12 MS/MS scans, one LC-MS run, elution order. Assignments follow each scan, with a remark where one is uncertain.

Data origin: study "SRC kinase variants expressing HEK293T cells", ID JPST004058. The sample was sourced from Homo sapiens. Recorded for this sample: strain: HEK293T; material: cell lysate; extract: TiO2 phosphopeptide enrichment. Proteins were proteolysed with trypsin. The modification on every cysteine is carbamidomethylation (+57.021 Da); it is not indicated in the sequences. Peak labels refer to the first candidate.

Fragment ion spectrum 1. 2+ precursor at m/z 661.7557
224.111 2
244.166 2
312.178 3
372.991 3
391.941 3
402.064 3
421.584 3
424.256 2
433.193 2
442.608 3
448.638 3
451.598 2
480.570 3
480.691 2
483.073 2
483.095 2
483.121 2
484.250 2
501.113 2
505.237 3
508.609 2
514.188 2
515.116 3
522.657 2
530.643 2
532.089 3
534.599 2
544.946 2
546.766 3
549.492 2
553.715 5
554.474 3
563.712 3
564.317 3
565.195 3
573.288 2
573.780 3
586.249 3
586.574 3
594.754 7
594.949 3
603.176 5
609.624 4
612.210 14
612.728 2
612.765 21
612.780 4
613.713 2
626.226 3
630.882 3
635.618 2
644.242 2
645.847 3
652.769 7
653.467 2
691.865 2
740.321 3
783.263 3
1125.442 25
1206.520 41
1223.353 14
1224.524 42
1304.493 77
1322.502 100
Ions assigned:
- 244.166: y2
- 424.256: y4-18
- 553.715: y9^2
- 612.765: p-98^2
- 783.263: b7-98
- 1322.502: p
Rank 1: ESS(ph)SSRS(ph)PTPK - 25% or ESSS(ph)SRS(ph)PTPK - 20% or ESSSS(ph)RS(ph)PTPK - 10% or ESS(ph)SSRSPT(ph)PK - 5%
Same sequence; the site is what is uncertain.

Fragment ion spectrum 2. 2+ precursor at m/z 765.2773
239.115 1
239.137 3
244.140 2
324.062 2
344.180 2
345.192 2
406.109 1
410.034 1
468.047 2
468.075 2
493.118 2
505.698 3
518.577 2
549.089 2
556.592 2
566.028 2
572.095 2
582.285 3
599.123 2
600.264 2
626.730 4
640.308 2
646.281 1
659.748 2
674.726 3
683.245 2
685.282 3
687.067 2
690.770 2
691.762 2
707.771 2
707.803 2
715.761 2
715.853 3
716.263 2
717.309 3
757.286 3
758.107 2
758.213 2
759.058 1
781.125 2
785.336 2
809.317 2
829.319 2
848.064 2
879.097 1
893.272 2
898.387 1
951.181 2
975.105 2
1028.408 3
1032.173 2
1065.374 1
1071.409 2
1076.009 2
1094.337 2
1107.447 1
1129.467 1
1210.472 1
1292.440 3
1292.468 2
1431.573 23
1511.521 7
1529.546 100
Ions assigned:
- 239.115: b2
- 406.109: b3
- 582.285: y5
- 1065.374: b10-98
- 1529.546: p
Rank 1: THS(ph)QGGY(ph)GSQGYK - 75% or T(ph)HSQGGY(ph)GSQGYK - 5%
Same sequence; the site is what is uncertain.

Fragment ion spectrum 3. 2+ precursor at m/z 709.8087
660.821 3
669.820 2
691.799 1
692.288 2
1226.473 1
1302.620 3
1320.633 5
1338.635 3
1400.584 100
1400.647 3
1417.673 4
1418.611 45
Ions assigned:
- 660.821: p-98^2
- 1226.473: b10-18
- 1418.611: p
Rank 1: QSNETY(ph)RDAVR - 40% or QS(ph)NETYRDAVR - 10% or QSNET(ph)YRDAVR - 10%
Same sequence; the site is what is uncertain.

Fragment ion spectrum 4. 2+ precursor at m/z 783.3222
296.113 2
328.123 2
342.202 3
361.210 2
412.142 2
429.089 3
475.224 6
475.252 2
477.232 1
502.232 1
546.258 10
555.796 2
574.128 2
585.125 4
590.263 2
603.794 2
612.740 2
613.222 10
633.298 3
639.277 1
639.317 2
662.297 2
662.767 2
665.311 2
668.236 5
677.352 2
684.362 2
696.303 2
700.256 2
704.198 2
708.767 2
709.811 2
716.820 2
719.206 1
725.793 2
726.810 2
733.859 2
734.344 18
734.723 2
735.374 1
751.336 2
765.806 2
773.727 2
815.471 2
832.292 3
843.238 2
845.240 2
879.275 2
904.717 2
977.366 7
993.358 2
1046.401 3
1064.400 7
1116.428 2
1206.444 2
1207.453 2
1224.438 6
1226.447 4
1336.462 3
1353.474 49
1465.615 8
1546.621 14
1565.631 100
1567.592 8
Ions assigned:
- 342.202: b3
- 475.224: y4
- 502.232: b4
- 546.258: y5
- 633.298: y6
- 668.236: y11-18^2
- 734.344: y7
- 832.292: b6
- 977.366: y8
- 1046.401: y9-18
- 1064.400: y9
- 1206.444: b10
- 1207.453: b10 13C
- 1224.438: y10
- 1336.462: y11-17
- 1353.474: y11
- 1565.631: p
Rank 1: VIECSY(ph)TSADGQR - 99%
Modified residues: phosphorylation on Y6

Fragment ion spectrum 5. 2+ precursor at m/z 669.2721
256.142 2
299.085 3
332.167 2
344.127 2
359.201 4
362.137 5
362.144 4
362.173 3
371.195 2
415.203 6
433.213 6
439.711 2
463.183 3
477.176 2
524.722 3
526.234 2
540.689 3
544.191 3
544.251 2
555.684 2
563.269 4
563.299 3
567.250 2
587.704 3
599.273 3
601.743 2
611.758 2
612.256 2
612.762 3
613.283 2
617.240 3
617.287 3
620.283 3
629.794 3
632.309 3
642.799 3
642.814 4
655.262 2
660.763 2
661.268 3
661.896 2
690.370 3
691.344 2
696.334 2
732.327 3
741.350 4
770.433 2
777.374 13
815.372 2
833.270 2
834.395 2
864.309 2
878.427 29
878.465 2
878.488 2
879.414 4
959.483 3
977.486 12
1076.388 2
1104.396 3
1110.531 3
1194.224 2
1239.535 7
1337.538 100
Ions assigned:
- 477.176: y3
- 544.191: b8-17^2
- 587.704: b9-17^2
- 611.758: y9^2
- 612.256: y9^2 13C
- 612.762: y9^2 13C2
- 617.240: b5
- 620.283: p-98^2
- 660.763: p-17^2
- 661.268: p-17^2 13C
- 864.309: y6-17
- 1104.396: b8
- 1337.538: p
Rank 1: DRANCPFY(ph)SK - 90%
Modified residues: phosphorylation on Y8

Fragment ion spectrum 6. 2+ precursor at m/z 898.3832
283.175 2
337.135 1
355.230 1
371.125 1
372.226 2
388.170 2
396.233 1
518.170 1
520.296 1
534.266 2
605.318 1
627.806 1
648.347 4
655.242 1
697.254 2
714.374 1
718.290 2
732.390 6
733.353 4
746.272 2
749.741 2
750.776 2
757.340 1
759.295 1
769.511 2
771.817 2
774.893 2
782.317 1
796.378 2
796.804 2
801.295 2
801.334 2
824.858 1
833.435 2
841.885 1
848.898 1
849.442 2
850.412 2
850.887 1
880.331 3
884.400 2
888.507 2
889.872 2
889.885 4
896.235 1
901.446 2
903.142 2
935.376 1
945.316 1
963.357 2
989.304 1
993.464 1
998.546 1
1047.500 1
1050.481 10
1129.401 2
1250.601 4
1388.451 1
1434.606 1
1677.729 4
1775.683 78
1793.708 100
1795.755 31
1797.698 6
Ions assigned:
- 714.374: y7-18
- 732.390: y7
- 733.353: y15^2
- 746.272: b7
- 833.435: y8
- 889.872: p-17^2
- 945.316: b9-18
- 993.464: y9
- 1050.481: y10
- 1250.601: y12
- 1795.755: p
Rank 1: YS(ph)SGASIGCTPTSTQAK - 60% or YSS(ph)GASIGCTPTSTQAK - 20% or YSSGAS(ph)IGCTPTSTQAK - 5%
Same sequence; the site is what is uncertain.

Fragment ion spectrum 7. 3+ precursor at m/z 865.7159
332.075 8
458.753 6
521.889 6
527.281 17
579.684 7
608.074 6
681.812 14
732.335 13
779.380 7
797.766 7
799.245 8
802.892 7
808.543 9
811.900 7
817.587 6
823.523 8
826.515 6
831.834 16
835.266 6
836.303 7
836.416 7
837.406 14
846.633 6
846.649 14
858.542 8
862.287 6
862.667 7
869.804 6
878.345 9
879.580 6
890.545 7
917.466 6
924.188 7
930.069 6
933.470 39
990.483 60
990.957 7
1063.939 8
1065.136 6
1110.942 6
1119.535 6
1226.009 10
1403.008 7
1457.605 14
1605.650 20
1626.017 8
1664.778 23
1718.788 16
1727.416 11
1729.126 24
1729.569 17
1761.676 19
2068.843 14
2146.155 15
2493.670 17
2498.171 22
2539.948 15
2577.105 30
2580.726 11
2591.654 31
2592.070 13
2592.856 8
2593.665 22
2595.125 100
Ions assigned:
- 527.281: y5
- 681.812: y13^2
- 732.335: y14^2
- 779.380: b8-98
- 831.834: b16^2
- 836.416: y8
- 933.470: y9
- 990.483: y10
- 1119.535: y11
- 1605.650: b15
- 1718.788: y17
- 2068.843: b20
- 2595.125: p
Rank 1: HVTTAEGT(ph)PGTTDQEGPPPDGPPEK - 50% or HVTT(ph)AEGTPGTTDQEGPPPDGPPEK - 20% or HVT(ph)TAEGTPGTTDQEGPPPDGPPEK - 15%
Same sequence; the site is what is uncertain.

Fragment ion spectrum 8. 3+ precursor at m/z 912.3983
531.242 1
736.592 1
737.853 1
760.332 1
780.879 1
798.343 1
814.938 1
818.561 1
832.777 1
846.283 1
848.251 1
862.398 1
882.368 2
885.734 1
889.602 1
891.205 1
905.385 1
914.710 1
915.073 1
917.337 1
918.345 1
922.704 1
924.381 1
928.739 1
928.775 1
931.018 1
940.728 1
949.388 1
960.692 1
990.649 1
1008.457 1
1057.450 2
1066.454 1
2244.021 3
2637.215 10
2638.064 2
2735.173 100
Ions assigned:
- 1057.450: y17-17^2
- 2244.021: y18
- 2735.173: p
Rank 1: GGS(ph)PIIQEPEEPSEHREESS(ph)PRK - 40% or GGS(ph)PIIQEPEEPSEHREES(ph)SPRK - 10% or GGS(ph)PIIQEPEEPS(ph)EHREESSPRK - 5%
Same sequence; the site is what is uncertain.

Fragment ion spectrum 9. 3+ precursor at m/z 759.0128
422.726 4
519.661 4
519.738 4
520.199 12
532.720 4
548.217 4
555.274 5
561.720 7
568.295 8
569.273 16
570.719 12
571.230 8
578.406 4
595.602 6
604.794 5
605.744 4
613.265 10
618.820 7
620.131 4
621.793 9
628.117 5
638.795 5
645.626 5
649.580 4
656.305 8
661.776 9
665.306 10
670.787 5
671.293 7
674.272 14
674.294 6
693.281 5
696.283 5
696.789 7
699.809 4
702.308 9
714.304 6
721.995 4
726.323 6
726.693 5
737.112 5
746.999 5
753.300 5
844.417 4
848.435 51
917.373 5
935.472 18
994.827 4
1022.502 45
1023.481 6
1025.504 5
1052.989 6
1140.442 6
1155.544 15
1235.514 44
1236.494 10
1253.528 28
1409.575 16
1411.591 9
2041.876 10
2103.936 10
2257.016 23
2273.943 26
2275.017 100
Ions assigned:
- 520.199: b9^2
- 561.720: b10-18^2
- 568.295: y11^2
- 570.719: b10^2
- 618.820: y12^2
- 621.793: b12-98^2
- 661.776: b12-18^2
- 665.306: b13-98^2
- 670.787: b12^2
- 671.293: b12^2 13C
- 714.304: b13^2
- 848.435: y8
- 935.472: y9
- 1022.502: y10
- 1140.442: b10
- 1155.544: b11-98
- 1235.514: b11-18
- 1236.494: b11-17
- 1253.528: b11
- 1409.575: b13-18
- 2041.876: b19
- 2275.017: p
Rank 1: TAANKS(ph)PCETISSPSSTLESK - 70% or T(ph)AANKSPCETISSPSSTLESK - 20%
Same sequence; the site is what is uncertain.

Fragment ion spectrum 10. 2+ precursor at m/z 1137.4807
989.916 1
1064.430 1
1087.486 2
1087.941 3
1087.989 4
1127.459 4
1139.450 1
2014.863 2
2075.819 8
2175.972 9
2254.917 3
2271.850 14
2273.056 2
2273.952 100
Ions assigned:
- 1064.430: b19^2
- 1087.941: y19^2
- 2075.819: y18
- 2273.952: p
Rank 1: VVPGQFDDADSSDS(ph)ENRDLK - 25% or VVPGQFDDADSS(ph)DSENRDLK - 20% or VVPGQFDDADS(ph)SDSENRDLK - 15%
Same sequence; the site is what is uncertain.

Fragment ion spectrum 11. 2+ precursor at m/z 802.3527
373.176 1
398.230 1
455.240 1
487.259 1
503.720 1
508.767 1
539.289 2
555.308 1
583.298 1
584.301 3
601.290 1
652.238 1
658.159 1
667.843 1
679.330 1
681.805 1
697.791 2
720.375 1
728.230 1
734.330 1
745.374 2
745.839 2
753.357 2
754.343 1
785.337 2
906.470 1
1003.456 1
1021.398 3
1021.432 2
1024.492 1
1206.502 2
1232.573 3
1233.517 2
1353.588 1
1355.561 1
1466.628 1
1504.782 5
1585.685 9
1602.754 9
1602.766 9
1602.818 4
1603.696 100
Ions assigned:
- 455.240: b4
- 583.298: b5
- 652.238: y4
- 753.357: p-98^2
- 1021.398: y8
- 1466.628: y12
- 1603.696: p
Rank 1: HLFGQPNSAY(ph)DFK - 85%
Modified residues: phosphorylation on Y10

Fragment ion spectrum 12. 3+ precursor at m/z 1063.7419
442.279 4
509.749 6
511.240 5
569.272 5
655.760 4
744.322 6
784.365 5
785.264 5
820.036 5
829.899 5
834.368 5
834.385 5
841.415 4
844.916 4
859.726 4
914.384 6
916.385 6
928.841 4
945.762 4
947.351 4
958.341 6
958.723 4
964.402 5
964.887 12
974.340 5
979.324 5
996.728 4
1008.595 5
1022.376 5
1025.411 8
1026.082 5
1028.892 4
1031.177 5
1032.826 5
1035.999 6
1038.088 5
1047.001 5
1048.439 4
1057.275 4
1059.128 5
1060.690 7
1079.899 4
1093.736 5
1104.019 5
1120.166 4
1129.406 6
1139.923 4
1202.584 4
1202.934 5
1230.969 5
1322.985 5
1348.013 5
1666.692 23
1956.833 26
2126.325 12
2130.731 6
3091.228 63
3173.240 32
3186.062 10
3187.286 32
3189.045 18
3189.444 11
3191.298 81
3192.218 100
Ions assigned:
- 914.384: y7
- 974.340: b17^2
- 1022.376: b18-17^2
- 1129.406: b21-18^2
- 1202.934: b22^2
- 1666.692: y15
Rank 1: S(ph)IDTESQGSSHFS(ph)PPDDIGSAESNCNYK - 15% or SIDTES(ph)QGSSHFS(ph)PPDDIGSAESNCNYK - 10% or SIDT(ph)ESQGSSHFS(ph)PPDDIGSAESNCNYK - 5% or SIDTESQGS(ph)SHFS(ph)PPDDIGSAESNCNYK - 5%
Same sequence; the site is what is uncertain.